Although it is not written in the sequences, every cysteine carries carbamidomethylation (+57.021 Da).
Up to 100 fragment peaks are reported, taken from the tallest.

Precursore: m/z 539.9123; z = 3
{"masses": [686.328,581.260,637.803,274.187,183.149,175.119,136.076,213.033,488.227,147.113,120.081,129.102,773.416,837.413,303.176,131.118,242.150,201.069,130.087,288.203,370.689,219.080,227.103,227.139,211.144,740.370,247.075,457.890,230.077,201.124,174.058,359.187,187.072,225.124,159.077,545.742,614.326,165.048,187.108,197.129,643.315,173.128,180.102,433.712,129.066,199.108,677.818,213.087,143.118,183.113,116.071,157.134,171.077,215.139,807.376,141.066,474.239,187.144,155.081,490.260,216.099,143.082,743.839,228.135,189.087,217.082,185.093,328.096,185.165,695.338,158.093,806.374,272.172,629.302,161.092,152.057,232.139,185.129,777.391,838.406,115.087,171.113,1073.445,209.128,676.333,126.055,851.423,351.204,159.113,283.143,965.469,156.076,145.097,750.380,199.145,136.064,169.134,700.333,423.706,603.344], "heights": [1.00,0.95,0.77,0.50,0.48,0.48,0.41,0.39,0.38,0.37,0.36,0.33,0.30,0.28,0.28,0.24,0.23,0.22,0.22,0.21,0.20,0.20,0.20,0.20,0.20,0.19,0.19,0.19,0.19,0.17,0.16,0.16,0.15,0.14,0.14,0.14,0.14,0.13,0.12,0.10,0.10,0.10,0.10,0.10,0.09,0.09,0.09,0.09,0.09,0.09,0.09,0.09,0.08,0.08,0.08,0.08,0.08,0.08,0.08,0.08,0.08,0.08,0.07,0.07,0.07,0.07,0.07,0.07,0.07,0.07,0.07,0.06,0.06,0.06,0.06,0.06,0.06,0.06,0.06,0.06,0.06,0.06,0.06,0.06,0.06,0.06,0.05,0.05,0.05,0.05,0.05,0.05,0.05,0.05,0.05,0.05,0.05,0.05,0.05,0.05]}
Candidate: MDPLADEEEREQR
Reliability: confident, 99%
Precursor error: +3.1 ppm
Matched intensity: 32%
Bonds covered: 10 of 12
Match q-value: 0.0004
Taxon: Caenorhabditis elegans
Precursor neutral mass: 1616.715 Da
Fragment annotation: 686.33 is y11 2+, 581.26 is y9 2+, 637.80 is y10 2+, 175.12 is y1, 488.23 is y7 2+, 303.18 is y2, 219.08 is a2, 247.08 is b2, 457.89 is y11 3+, 359.19 is y5 2+, 545.74 is y8 2+, 677.82 is y11-NH3 2+, 743.84 is y12 2+, 158.09 is y1-NH3, 1073.45 is y8-NH3, 700.33 is y5-NH3, 423.71 is y6 2+

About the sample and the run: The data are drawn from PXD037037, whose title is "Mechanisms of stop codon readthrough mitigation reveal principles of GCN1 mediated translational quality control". Species listed for the study: Caenorhabditis elegans and Homo sapiens. Proteins were digested with trypsin. Spectra were acquired by HCD fragmentation; the instrument was Q Exactive HF.